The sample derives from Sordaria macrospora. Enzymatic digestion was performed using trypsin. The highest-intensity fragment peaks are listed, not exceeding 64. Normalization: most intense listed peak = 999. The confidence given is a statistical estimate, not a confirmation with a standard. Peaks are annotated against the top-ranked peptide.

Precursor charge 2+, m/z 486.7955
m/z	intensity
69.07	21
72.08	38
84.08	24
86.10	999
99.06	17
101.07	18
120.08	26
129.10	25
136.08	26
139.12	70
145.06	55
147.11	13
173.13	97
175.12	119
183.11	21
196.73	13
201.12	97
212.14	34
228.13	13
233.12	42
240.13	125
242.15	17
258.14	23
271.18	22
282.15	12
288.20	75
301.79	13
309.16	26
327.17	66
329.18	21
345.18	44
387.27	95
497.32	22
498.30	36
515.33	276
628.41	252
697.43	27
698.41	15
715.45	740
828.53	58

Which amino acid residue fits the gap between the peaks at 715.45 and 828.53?
Here the gap is 113.08, a match for leucine or isoleucine (L/I) with its residue mass of 113.08.

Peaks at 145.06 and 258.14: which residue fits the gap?
Gap: 113.08 | Match: leucine or isoleucine (L/I) | Residue mass: 113.08

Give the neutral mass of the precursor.
(m/z − 1.00728) × 2 = 971.576 Da.

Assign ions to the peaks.
m/z 72.08: imm. V
m/z 86.10: imm. L/I
m/z 101.07: imm. Q
m/z 145.06: b2
m/z 173.13: SI-CO internal
m/z 175.12: y1
m/z 183.11: SI-H2O internal
m/z 201.12: SI internal
m/z 228.13: QV internal
m/z 240.13: b3-H2O
m/z 242.15: LQ internal
m/z 258.14: b3
m/z 271.18: y2-NH3
m/z 288.20: y2
m/z 327.17: b4-H2O
m/z 329.18: SLQ internal
m/z 345.18: b4
m/z 387.27: y3
m/z 497.32: y4-H2O
m/z 498.30: y4-NH3
m/z 515.33: y4
m/z 628.41: y5
m/z 697.43: y6-H2O
m/z 698.41: y6-NH3
m/z 715.45: y6
m/z 828.53: y7

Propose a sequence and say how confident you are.
GSISLQVLR
Match confidence: almost certain

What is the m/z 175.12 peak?
mz=175.12; ion=y1; description=the last residue (R), charge 1+